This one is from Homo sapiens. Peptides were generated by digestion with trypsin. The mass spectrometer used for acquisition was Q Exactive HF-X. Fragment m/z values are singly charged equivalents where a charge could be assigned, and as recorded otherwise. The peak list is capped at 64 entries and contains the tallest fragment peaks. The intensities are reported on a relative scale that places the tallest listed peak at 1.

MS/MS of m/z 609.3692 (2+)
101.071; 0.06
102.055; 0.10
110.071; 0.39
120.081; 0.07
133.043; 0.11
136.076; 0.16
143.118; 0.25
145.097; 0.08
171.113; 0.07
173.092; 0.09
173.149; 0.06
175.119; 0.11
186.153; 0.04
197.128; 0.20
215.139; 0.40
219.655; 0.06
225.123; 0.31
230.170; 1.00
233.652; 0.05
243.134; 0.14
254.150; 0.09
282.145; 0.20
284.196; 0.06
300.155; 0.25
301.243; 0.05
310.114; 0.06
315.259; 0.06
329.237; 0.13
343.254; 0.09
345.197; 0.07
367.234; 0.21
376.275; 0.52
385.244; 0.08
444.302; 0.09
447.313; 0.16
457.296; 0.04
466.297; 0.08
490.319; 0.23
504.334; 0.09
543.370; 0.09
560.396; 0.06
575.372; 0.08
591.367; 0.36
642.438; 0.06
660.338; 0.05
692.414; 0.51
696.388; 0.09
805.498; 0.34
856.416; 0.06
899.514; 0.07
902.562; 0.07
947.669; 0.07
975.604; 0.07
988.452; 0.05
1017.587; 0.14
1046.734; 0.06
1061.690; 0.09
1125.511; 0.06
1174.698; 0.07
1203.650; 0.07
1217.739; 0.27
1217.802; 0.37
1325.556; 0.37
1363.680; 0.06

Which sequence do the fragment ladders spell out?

The precursor is at m/z 609.3692, its charge is 2+, and its neutral mass is 1216.724 Da.

Series: y; read from: C-terminus; start: water plus a proton (19.018):
y1 376.275: +357.257 = K(+229.16)
y2 490.319: +114.044 = N
y3 591.367: +101.048 = T
y4 692.414: +101.047 = T
y5 805.498: +113.084 = L/I
y7 975.604: +170.106 = a gap consistent with A + V, or G + L/I
Gap from the last y ion to MH+: 242.13 = a gap consistent with E + L/I

Starting from a proton (1.007), the b series reads from the N-terminus:
b2 243.134: +242.127 = a gap consistent with E + L/I
b3 300.155: +57.021 = G

b 300.155 plus y 805.498 differs from the neutral mass plus two protons by 113.09 = L/I

These steps get as far as <gap 242.127>GLLTTNK(tmt), leaving the gaps open. Any L could be I.

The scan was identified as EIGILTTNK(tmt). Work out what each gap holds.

EI weighs 242.127, for the gap of 242.127.
The whole peptide comes to 1216.723 Da, against 1216.724 measured.

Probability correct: 0.99
Ion assignments:
102.055  a1
215.139  a2
225.123  b2-H2O
230.170  whole tag
243.134  b2
282.145  b3-H2O
284.196  int. IGI
300.155  b3
376.275  y1
385.244  int. GILT
490.319  y2
591.367  y3
692.414  y4
805.498  y5
975.604  y7